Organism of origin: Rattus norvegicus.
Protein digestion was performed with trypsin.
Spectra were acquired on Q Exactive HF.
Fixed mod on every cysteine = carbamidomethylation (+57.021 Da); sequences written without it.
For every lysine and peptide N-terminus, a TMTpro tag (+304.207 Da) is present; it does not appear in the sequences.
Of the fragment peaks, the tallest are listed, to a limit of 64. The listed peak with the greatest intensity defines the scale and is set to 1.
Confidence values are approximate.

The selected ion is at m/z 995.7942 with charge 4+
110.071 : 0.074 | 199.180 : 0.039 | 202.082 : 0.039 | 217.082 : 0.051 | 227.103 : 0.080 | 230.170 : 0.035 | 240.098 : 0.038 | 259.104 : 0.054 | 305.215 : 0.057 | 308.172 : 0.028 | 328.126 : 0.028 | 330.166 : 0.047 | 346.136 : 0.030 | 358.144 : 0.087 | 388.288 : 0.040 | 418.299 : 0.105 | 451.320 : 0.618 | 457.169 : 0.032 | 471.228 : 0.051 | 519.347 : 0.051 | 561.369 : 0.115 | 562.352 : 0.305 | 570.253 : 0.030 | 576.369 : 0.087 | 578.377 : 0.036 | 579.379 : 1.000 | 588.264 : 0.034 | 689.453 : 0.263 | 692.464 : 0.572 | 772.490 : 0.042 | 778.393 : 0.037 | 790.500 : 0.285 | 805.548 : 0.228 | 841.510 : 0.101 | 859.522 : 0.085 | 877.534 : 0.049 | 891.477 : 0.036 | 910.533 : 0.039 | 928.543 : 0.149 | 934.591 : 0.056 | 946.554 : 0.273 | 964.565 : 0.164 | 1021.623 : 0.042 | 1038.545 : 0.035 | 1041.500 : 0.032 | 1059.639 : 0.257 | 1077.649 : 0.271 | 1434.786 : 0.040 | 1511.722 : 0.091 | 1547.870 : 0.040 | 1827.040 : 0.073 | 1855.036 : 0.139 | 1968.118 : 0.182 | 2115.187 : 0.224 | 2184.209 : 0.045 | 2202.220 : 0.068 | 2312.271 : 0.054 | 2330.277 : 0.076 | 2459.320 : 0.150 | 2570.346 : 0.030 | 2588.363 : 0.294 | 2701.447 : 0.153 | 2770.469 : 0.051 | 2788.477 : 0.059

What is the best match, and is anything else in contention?
LTGLTSSIPEMILGHLFSQEELSGNSELIQK 0.99

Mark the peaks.
110.071 (immonium H), 202.082 (int NS), 217.082 (int SE), 227.103 (int PE), 259.104 (int SGN), 305.215 (cleaved tag), 308.172 (int LGH), 330.166 (int ELS), 346.136 (int SGNS), 358.144 (int PEM), 418.299 (b1), 451.320 (y1), 471.228 (int IPEM), 519.347 (b2), 561.369 (y2-H2O), 562.352 (y2-NH3), 576.369 (b3), 579.379 (y2), 689.453 (b4), 692.464 (y3), 772.490 (b5-H2O), 790.500 (b5), 805.548 (y4), 859.522 (b6-H2O), 877.534 (b6), 891.477 (y30^4), 934.591 (y5), 946.554 (b7-H2O), 964.565 (b7), 1021.623 (y6), 1059.639 (b8-H2O), 1077.649 (b8), 1434.786 (b11), 1547.870 (b12), 1827.040 (a15), 1855.036 (b15), 1968.118 (b16), 2115.187 (b17), 2184.209 (b18-H2O), 2202.220 (b18), 2312.271 (b19-H2O), 2330.277 (b19), 2459.320 (b20), 2570.346 (b21-H2O), 2588.363 (b21), 2701.447 (b22), 2770.469 (b23-H2O), 2788.477 (b23)